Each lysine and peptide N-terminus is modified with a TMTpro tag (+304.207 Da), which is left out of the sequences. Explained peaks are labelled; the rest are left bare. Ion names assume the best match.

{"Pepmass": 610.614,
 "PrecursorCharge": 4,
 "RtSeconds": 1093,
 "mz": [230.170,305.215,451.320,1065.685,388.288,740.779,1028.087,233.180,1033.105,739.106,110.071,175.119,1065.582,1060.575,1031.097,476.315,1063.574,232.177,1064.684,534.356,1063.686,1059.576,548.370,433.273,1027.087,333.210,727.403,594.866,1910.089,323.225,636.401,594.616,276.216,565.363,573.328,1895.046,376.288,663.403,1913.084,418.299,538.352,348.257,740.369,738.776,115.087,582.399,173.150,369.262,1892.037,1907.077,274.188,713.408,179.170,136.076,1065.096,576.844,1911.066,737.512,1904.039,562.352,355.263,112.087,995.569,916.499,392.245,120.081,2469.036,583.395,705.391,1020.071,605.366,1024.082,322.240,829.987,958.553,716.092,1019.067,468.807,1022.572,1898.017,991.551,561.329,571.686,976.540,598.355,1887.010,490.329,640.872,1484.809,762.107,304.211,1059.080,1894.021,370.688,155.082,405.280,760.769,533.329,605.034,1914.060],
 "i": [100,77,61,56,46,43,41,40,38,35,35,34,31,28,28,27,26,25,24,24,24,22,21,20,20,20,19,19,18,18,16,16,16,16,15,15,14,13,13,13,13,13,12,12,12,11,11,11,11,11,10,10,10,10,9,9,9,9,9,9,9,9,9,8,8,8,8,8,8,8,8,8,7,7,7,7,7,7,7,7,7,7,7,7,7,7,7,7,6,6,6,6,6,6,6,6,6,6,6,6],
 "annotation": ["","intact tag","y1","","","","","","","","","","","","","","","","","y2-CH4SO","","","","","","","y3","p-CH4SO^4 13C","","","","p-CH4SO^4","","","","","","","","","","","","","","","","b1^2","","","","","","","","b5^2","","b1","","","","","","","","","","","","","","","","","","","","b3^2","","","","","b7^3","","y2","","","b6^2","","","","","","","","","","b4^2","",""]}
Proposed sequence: KAQESQKEM[Oxidation]K (probable, 90%)
Chemical formula: C81[13C]28H187N19[15N]8O31S; Calculated mass: 2438.4309 Da; Intensity explained: 17%; Bonds covered: 8 of 9; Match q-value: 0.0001; Order not shown by the fragments: A2-Q3

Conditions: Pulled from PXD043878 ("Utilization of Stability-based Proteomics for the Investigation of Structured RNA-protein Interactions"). The sample originates from Homo sapiens. Experimental condition: strain: LNCaP; material: nuclear lysate. Enzyme used for proteolysis: trypsin. The instrument was Orbitrap Exploris 480, and the fragmentation method was HCD.